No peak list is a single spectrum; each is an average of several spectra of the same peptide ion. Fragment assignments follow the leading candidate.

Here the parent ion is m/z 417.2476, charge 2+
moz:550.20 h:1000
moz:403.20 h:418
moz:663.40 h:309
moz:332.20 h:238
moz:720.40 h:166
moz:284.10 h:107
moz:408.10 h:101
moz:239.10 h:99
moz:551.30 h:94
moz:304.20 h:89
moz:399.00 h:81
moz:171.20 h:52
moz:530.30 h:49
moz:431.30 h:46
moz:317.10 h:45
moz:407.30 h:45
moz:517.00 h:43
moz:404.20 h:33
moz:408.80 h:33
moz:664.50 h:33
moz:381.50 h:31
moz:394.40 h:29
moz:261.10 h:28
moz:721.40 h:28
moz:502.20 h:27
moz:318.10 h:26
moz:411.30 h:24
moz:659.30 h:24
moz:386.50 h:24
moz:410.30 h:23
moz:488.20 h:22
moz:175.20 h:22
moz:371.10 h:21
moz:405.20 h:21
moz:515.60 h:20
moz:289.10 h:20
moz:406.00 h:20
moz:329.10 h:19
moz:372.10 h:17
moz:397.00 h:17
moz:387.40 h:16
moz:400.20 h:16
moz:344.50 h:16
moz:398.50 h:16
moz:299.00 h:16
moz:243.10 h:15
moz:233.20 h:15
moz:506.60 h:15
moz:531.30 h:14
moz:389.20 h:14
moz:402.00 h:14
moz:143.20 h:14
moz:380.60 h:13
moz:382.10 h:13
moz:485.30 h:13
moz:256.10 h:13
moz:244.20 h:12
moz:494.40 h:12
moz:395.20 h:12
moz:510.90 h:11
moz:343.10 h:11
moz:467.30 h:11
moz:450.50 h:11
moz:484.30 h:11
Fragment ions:
| m/z | ion |
|---|---|
| 175.20 | y1+ |
| 304.20 | y2+ |
| 403.20 | y3+ |
| 550.20 | y4+ |
| 663.40 | y5+ |
| 332.20 | y5++ |
| 720.40 | y6+ |
| 171.20 | b2+ |
| 284.10 | b3+ |
| 431.30 | b4+ |
| 530.30 | b5+ |
| 659.30 | b6+ |
| 408.10 | prec-H2O++ |
| 404.20 | y3+ M+1 |
| 531.30 | b5+ M+1 |
| 551.30 | y4+ M+1 |
| 664.50 | y5+ M+1 |
| 721.40 | y6+ M+1 |
Best hit: LGIFVER
Confidence: 99%
Elemental formula: C39H64N10O10 | Calculated mass: 832.4807 Da | Share of listed intensity explained: 73% | Backbone bonds with an ion: 6 of 6 | Protein match: Protein svp26 (svp26, Q1MTR8) | Residues: 205-211 | Taxon: Schizosaccharomyces pombe | Residues the ladder does not order: none

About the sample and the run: organism=Schizosaccharomyces pombe. Peptide fragmentation: CID. Expect fragment mass errors of up to 0.5 m/z.